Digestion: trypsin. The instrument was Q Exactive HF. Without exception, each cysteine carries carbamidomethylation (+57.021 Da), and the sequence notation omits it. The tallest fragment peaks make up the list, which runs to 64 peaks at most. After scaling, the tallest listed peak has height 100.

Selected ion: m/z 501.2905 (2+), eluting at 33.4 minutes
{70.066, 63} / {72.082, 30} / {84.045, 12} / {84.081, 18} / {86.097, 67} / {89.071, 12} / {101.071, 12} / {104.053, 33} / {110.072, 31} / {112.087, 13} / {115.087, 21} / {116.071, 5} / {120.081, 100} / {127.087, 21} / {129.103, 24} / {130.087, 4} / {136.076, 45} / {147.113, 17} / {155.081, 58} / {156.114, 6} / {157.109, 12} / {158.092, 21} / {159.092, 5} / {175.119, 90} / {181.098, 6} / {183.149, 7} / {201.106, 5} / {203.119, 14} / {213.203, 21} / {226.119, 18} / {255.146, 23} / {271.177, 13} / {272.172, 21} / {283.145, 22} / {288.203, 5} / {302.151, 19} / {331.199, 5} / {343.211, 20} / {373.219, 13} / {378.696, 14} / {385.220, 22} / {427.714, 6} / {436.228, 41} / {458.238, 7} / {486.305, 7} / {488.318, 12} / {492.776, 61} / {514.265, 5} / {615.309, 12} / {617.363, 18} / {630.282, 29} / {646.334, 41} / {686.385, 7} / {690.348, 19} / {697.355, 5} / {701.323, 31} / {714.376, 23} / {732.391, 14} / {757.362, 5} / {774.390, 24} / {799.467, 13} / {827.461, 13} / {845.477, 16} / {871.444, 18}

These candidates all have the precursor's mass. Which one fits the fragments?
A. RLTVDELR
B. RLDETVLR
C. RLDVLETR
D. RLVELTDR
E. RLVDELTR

Answer: B
Matched b and y ions by option: 6 for A, 11 for B, 6 for C, 4 for D and 4 for E.

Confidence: 99%
Fragment matches:
175.119 y1 +R
288.203 y2 +L
488.318 y4 +TV
617.363 y5 +E
732.391 y6 +D
845.477 y7 +L
385.220 b3 +RLD
514.265 b4 +E
615.309 b5 +T
714.376 b6 +V
827.461 b7 +L
157.109 y1-18
158.092 y1-17
271.177 y2-17
697.355 b6-17
686.385 a6
799.467 a7
492.776 precursor-17^2
72.082 immonium V
84.045 immonium E-18
86.097 immonium L/I
112.087 immonium R-17